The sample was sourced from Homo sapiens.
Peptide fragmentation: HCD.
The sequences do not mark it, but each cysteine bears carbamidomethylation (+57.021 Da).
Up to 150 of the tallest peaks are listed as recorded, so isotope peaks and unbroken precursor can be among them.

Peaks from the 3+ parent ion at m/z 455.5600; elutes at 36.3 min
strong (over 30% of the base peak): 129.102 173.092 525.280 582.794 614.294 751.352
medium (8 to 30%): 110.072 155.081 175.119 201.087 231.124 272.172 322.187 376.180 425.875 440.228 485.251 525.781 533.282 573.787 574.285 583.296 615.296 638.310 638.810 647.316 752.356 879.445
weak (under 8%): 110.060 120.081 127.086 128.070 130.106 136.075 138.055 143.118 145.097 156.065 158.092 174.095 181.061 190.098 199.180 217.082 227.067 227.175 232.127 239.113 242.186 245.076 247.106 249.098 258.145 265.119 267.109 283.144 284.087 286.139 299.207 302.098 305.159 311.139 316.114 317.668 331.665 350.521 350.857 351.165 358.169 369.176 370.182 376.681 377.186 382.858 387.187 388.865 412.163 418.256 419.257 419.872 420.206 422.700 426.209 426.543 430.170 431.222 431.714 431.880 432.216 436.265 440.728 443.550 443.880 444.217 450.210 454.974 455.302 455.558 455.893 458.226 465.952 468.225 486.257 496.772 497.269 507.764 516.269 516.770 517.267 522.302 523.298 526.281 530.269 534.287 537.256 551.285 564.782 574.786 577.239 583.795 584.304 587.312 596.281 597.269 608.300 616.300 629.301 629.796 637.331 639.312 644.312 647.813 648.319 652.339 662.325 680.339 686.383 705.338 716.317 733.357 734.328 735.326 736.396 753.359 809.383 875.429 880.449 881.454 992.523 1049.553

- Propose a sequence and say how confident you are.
  AEDGLKHEYFR
How sure: near certain, 99%

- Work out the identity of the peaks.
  [(175.119, "y1"), (322.187, "y2"), (485.251, "y3"), (614.294, "y4"), (751.352, "y5"), (376.180, "y5^2"), (879.445, "y6"), (440.228, "y6^2"), (992.523, "y7"), (496.772, "y7^2"), (1049.553, "y8"), (525.280, "y8^2"), (350.521, "y8^3"), (582.794, "y9^2"), (388.865, "y9^3"), (647.316, "y10^2"), (431.880, "y10^3"), (201.087, "b2"), (316.114, "b3"), (158.092, "y1-NH3"), (305.159, "y2-NH3"), (468.225, "y3-NH3"), (596.281, "y4-H2O"), (597.269, "y4-NH3"), (734.328, "y5-NH3"), (431.222, "y6-H2O^2"), (573.787, "y9-H2O^2"), (574.285, "y9-NH3^2"), (638.310, "y10-H2O^2"), (733.357, "b7-H2O"), (173.092, "a2"), (455.558, "prec^3"), (217.082, "internal ED-CO"), (227.067, "internal ED-H2O"), (239.113, "internal HE-CO"), (242.186, "internal LK"), (245.076, "internal ED"), (249.098, "internal HE-H2O"), (267.109, "internal HE"), (283.144, "internal YF-CO"), (284.087, "internal EDG-H2O"), (286.139, "internal DGL"), (299.207, "internal GLK"), (302.098, "internal EDG"), (311.139, "internal YF"), (412.163, "internal HEY-H2O"), (430.170, "internal HEY"), (436.265, "internal GLKH"), (577.239, "internal HEYF"), (110.072, "imm H"), (120.081, "imm F"), (136.075, "imm Y"), (174.095, "a2 13C"), (350.857, "y8^3 13C"), (376.681, "y5^2 13C"), (377.186, "y5^2 13C2"), (432.216, "y10^3 13C"), (440.728, "y6^2 13C"), (455.893, "prec^3 13C"), (486.257, "y3 13C"), (497.269, "y7^2 13C"), (525.781, "y8^2 13C"), (526.281, "y8^2 13C2"), (574.786, "y9-NH3^2 13C"), (583.296, "y9^2 13C"), (583.795, "y9^2 13C2"), (615.296, "y4 13C"), (616.300, "y4 13C2"), (638.810, "y10-H2O^2 13C"), (639.312, "y10-H2O^2 13C2"), (647.813, "y10^2 13C"), (648.319, "y10^2 13C2"), (735.326, "y5-NH3 13C"), (752.356, "y5 13C"), (753.359, "y5 13C2"), (880.449, "y6 13C"), (881.454, "y6 13C2")]